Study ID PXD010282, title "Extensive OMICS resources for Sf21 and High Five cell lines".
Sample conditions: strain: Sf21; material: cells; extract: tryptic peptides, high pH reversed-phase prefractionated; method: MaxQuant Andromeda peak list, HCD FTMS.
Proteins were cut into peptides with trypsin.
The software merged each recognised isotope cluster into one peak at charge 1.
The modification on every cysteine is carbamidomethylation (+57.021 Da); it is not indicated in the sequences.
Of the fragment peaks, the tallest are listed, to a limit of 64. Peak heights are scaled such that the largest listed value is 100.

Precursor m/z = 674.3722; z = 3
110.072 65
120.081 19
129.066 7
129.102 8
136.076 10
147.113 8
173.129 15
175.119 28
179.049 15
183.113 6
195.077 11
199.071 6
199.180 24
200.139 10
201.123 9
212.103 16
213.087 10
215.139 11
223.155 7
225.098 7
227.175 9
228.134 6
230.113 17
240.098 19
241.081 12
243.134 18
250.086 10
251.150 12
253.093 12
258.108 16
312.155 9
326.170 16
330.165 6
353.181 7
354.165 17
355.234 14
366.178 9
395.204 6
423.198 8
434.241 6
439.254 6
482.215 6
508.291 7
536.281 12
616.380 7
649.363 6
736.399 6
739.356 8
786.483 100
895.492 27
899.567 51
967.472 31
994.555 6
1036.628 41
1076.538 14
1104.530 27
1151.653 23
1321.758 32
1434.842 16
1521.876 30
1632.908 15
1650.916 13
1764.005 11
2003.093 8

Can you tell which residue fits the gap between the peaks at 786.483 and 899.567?
A residue mass of 113.084, that of leucine or isoleucine (L/I), matches the observed gap of 113.084.

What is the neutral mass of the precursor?
Subtract 1.00728 from the m/z and multiply the result by 3: 2020.095 Da.

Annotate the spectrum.
175.119 is y1, 616.380 is y5, 786.483 is y7, 899.567 is y8, 1036.628 is y9, 1151.653 is y10, 1321.758 is y12, 1434.842 is y13, 1521.876 is y14, 1650.916 is y15, 1764.005 is y16, 258.108 is b2, 1632.908 is y15-H2O, 240.098 is b2-H2O, 241.081 is b2-NH3, 353.181 is b3-H2O, 354.165 is b3-NH3, 739.356 is b7-H2O, 967.472 is b9-H2O, 1104.530 is b10-H2O, 230.113 is a2, 173.129 is internal SL-CO, 183.113 is internal SL-H2O, 199.180 is internal LL-CO, 200.139 is internal NL-CO, 201.123 is internal SL, 215.139 is internal EL-CO, 223.155 is internal HL-CO, 225.098 is internal DH-CO, 227.175 is internal LL, 228.134 is internal NL, 243.134 is internal EL, 251.150 is internal HL, 253.093 is internal DH, 312.155 is internal LES-H2O, 330.165 is internal LES, 366.178 is internal LDH, 423.198 is internal GLDH, 110.072 is Imm-H

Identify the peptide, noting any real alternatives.
1. QELESLGLDHLLGTNLLR | near certain

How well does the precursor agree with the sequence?
Error in ppm: -0.3 (calculated m/z 674.3724).

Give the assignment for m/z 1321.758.
m/z 1321.758, ion y12, the last 12 residues (GLDHLLGTNLLR), charge 1+.